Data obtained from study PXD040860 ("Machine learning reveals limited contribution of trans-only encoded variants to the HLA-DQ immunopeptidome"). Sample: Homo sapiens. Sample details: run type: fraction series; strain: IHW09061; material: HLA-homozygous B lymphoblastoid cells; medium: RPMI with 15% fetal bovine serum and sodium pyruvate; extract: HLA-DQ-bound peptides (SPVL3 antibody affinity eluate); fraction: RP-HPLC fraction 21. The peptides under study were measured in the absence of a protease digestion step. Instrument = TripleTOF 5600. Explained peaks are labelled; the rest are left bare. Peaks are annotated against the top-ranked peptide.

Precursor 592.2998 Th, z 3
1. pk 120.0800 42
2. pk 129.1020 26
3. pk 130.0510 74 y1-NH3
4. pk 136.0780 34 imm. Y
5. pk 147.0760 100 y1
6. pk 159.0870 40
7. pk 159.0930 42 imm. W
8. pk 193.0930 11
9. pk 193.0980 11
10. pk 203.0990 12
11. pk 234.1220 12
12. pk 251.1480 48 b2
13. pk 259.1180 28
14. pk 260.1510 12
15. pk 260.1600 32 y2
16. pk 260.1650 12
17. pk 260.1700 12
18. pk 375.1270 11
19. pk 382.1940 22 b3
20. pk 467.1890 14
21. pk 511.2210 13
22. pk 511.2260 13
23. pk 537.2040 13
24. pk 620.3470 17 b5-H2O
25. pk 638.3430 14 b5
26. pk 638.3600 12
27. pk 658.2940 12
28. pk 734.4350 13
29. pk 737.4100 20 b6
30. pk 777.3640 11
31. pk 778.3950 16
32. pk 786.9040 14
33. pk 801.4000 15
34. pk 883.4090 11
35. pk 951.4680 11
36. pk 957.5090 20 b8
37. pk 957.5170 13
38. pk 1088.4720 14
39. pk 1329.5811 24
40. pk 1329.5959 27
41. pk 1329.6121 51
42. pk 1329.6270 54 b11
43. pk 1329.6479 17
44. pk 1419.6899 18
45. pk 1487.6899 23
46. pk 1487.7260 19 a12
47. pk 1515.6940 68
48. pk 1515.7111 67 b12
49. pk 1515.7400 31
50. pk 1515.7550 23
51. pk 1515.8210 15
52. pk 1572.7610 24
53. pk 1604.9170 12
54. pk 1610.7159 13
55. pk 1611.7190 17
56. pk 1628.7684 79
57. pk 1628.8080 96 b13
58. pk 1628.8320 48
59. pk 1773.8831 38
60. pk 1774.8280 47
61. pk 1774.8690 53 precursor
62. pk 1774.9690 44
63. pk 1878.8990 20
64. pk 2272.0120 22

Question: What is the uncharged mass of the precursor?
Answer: With 1.00728 as the proton mass, (m/z − 1.00728) × 3 = 1773.878 Da.

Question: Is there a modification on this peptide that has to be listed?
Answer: Modifications to report: none.

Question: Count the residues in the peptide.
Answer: Residue count: 14.

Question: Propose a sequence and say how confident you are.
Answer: IHMKQVGYEDQWLQ (prob. 99%)

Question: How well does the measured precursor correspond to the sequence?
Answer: The calculated m/z is 592.2909, so the error is +15.0 ppm.

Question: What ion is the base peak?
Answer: At m/z 147.0760 the ion is y1, which denotes the last residue (Q), charge 1+.